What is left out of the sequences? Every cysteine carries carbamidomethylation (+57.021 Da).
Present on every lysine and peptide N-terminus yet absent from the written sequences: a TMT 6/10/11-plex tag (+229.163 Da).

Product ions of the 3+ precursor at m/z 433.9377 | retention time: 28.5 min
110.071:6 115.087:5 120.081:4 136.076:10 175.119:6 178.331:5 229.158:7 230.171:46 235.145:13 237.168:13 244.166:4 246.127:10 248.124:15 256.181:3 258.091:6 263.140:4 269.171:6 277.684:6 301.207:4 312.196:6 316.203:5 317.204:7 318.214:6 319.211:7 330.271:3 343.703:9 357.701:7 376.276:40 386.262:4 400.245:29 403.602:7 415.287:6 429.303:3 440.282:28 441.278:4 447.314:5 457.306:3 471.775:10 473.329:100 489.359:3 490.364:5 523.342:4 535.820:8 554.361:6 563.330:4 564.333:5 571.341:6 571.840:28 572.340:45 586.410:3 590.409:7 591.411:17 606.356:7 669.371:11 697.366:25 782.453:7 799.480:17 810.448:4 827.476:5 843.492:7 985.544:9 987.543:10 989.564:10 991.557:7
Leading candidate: ARPCIPK (very high)
Precursor mass error: +1.1 ppm | Matched intensity: 46% | Bond coverage: 6 of 6 | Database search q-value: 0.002 | Protein match: Lysosomal acid glucosylceramidase (GBA1, P04062) | Location: 40-46
Ions assigned:
- y1, 376.276
- y2, 473.329
- y2++, 237.168
- y3, 586.410
- y5, 843.492
- b1, 301.207
- b2, 457.306
- b2++, 229.158
- b3, 554.361
- b3++, 277.684
- b4++, 357.701
- b5, 827.476
- b2-NH3, 440.282
- b3-NH3++, 269.171
- b4-NH3, 697.366
- b5-NH3, 810.448
- a5, 799.480
- intact tag, 230.171

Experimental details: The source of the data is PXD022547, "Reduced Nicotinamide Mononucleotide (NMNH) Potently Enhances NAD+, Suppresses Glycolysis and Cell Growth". This one is from Homo sapiens. The study tests whether reduced nicotinamide mononucleotide (NMNH) raises NAD+ and NADH more strongly than NMN and how it affects glycolysis, the TCA cycle and cell growth. Proteomics of human cultured cells treated with NMNH or control used TMT sixplex labelling, so each run holds a mix of conditions, apparently split into HPLC fractions. Sample details: material: cultured cells. The peptides come from proteins digested with trypsin. The spectra come from Orbitrap Fusion Lumos, and fragmentation was by HCD.